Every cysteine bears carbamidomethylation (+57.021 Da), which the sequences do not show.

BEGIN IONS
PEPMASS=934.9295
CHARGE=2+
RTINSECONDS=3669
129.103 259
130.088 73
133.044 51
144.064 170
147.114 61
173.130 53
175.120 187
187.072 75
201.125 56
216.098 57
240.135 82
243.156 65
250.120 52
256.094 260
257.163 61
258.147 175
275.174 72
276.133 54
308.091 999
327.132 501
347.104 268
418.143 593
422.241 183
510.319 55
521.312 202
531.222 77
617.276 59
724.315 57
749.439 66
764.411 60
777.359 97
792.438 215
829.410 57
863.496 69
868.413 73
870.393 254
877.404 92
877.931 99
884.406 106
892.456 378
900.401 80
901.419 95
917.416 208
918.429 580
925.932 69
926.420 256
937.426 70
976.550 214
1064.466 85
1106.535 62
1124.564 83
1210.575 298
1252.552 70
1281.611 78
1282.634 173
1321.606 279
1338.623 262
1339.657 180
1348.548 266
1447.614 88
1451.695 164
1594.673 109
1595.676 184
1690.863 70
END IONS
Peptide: DACAIQSSEDRDVFQK
Confidence in the match: 99%
Elemental formula: C76H121N23O30S
Bond coverage: 11 of 15
From protein: Putative hemolectin (A0A4D5RDM6)
Species: Ixodes scapularis
Assigned peaks:
* 147.114 = y1
* 275.174 = y2
* 422.241 = y3
* 521.312 = y4
* 792.438 = y6
* 1210.575 = y10
* 1338.623 = y11
* 1451.695 = y12
* 877.404 = y15++
* 187.072 = b2
* 347.104 = b3
* 418.143 = b4
* 531.222 = b5
* 1348.548 = b12
* 1447.614 = b13
* 724.315 = b13++
* 1594.673 = b14
* 129.103 = y1-H2O
* 130.088 = y1-NH3
* 257.163 = y2-H2O
* 258.147 = y2-NH3
* 1321.606 = y11-NH3
* 868.413 = y15-H2O++
* 925.932 = precursor-H2O++
* 926.420 = precursor-NH3++
* 133.044 = immonium C(cam)
* 1595.676 = b14 isotope

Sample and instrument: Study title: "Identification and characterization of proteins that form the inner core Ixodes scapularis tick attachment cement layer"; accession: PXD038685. Species in the dataset: Ixodes scapularis and Oryctolagus cuniculus. Sample details: extract: urea protein extract, trypsin digest. Proteolytic enzyme: trypsin. Instrument | Q Exactive HF.